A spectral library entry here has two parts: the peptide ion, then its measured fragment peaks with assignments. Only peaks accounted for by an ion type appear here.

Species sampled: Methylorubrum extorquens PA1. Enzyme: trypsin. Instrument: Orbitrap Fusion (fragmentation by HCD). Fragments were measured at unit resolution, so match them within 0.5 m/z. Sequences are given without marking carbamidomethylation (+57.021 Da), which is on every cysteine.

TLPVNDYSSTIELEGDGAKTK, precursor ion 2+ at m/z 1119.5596
"187.13","64" <a2>
"197.20","76" <b2-H2O>
"248.15","42" <y2>
"376.27","97" <y3>
"447.36","49" <y4>
"504.37","118" <y5>
"676.36","163" <y7>
"805.54","48" <y8>
"1012.93","999" <y19^2+>
"1047.57","70" <y10>
"1061.54","42" <b10-NH3>
"1348.92","95" <y13>
"1349.86","88" <y13 isotope>
"1435.82","67" <y14>
Reliability: firm